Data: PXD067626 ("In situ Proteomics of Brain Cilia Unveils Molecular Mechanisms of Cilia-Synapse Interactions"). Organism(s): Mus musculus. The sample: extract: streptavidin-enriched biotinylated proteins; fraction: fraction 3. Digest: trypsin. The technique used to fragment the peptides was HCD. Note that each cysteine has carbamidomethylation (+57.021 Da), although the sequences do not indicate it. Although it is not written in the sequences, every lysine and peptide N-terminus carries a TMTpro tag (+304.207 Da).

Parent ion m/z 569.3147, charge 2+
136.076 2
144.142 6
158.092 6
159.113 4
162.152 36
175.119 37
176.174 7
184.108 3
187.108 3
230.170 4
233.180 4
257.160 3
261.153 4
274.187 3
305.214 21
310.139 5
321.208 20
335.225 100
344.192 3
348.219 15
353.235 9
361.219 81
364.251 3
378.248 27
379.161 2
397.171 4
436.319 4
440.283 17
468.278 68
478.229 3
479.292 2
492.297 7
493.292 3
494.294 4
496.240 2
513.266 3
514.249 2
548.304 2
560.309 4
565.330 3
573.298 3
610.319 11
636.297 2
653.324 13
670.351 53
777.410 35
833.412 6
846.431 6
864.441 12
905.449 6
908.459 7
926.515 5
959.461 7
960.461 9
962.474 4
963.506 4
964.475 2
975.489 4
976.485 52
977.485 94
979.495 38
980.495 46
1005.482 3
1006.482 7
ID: YPPDSVR
Certainty: 95%
Modified residues: only the fixed ones
Precursor error: -0.2 ppm
Matched intensity: 40%
Backbone bonds with an ion: 5 of 6
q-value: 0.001
Protein: Histone-lysine N-methyltransferase SMYD3 (Smyd3, Q9CWR2)
Residues whose order the peaks leave open: P3-D4
Matched peaks:
ion	m/z
Imm-Y	136.076
y1-17	158.092
y1	175.119
y2-17	257.160
y2	274.187
tag ion	305.214
internal PPD	310.139
y3-17	344.192
y3	361.219
internal PPDS	397.171
a1	440.283
b1	468.278
internal PPDSV	496.240
precursor-18^2+	560.309
b2	565.330
y5	573.298
y6-17	653.324
y6	670.351
b4	777.410
b5-18	846.431
b5	864.441
b6	963.506